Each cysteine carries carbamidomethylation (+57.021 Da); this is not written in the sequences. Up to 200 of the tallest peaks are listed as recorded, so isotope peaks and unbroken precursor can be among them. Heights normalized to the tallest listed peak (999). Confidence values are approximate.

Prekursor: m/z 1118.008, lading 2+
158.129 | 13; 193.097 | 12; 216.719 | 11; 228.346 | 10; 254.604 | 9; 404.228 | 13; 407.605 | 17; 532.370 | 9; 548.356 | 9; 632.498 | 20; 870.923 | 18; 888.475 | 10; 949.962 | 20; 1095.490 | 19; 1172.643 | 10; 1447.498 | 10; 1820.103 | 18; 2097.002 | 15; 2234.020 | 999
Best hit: FTYNPM(+15.99)DPLDYKDQSAWK 60%
Peaks accounted for: 1095.490 = b9, 404.228 = y3

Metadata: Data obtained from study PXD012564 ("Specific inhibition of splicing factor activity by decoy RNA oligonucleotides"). The analysed material came from Homo sapiens. Recorded for this sample: strain: HEK293; material: nuclear extract; extract: biotinylated RNA oligonucleotide pull-down. Digestion of the proteins employed trypsin. The mass spectrometer was Q Exactive. Note that fragments of known charge are reported as if singly charged.